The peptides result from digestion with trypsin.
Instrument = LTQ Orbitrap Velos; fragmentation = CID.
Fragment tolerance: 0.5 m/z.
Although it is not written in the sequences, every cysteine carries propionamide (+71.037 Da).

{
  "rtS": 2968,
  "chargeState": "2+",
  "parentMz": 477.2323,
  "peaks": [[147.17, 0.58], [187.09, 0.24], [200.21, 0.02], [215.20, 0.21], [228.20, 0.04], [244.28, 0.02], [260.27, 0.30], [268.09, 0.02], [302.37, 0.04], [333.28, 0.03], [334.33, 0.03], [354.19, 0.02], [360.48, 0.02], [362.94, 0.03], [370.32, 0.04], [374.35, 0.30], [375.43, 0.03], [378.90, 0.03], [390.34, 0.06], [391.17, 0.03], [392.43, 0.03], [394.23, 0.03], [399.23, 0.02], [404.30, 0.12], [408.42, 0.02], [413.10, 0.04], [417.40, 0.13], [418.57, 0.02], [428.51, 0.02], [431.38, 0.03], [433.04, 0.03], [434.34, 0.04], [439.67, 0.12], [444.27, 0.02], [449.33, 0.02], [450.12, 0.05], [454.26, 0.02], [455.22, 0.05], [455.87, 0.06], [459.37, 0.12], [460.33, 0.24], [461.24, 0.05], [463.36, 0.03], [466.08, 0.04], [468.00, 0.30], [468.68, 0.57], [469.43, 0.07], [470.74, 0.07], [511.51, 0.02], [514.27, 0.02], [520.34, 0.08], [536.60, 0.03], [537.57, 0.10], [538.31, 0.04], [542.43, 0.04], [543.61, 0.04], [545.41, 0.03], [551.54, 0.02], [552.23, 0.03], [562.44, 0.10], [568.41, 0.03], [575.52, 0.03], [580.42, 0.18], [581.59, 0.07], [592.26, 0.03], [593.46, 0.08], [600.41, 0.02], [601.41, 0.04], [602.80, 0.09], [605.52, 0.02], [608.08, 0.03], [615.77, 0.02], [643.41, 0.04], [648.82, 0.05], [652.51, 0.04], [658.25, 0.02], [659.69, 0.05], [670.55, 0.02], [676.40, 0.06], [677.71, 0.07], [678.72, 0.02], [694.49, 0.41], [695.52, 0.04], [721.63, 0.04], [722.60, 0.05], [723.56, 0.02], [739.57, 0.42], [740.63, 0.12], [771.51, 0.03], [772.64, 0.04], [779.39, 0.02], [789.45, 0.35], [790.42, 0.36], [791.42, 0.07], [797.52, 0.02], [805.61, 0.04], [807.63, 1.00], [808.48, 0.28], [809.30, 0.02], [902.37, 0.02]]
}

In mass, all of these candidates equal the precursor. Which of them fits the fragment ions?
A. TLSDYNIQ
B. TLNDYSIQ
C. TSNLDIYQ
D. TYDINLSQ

Option: A; peptide: TLSDYNIQ. The b and y ions that match come to 12 for A, 7 for B, 3 for C and 3 for D.

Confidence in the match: 99%
Identified fragments: 147.17 (y_1); 260.27 (y_2); 374.35 (y_3); 537.57 (y_4); 652.51 (y_5); 739.57 (y_6); 215.20 (b_2); 302.37 (b_3); 417.40 (b_4); 580.42 (b_5); 694.49 (b_6); 807.63 (b_7); 562.44 (b_5-18); 676.40 (b_6-18); 789.45 (b_7-18); 187.09 (a_2); 468.68 (precursor-18^2); 375.43 (y_3+i); 418.57 (b_4+i); 581.59 (b_5+i); 695.52 (b_6+i); 740.63 (y_6+i); 808.48 (b_7+i)